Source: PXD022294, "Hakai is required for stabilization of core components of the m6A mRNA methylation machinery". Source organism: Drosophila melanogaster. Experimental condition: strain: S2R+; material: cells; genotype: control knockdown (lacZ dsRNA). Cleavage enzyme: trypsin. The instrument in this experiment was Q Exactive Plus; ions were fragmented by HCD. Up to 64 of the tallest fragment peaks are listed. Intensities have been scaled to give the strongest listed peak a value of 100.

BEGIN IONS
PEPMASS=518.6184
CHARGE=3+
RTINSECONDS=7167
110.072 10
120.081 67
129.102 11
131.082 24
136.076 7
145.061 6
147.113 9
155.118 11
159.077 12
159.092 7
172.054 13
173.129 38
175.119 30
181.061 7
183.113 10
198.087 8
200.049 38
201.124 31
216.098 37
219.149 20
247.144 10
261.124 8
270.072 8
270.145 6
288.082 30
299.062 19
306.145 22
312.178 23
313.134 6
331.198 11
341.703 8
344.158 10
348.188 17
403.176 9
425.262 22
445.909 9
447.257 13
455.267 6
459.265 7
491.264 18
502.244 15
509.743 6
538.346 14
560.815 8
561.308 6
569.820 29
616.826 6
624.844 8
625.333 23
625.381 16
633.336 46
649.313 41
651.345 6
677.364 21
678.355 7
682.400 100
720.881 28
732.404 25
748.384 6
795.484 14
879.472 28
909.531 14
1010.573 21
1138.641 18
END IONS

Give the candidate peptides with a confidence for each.
LSSQGATNIGSLLHR 0.99

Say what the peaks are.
{"imm(H)": 110.072, "int(GS)": 145.061, "a2": 173.129, "y1": 175.119, "b2-18": 183.113, "int(SQ-18)": 198.087, "b2": 201.124, "int(SQ)": 216.098, "b3-18": 270.145, "y2": 312.178, "y6^2+": 341.703, "int(SQGA)": 344.158, "y3": 425.262, "y8^2+": 455.267, "y4": 538.346, "y11-18^2+": 560.815, "y11-17^2+": 561.308, "y11^2+": 569.820, "y12-18^2+": 624.844, "y12-17^2+": 625.333, "y5": 625.381, "y13^2+": 677.364, "y6": 682.400, "y14^2+": 720.881, "y7": 795.484, "y8": 909.531, "y9": 1010.573, "y11": 1138.641}
Probable co-eluting peptide: SAFVWVSGGK (2+), giving y1 147.113, b2 159.077, b3 306.145, y4 348.188, y5 447.257, y6 633.336, y7 732.404, y8 879.472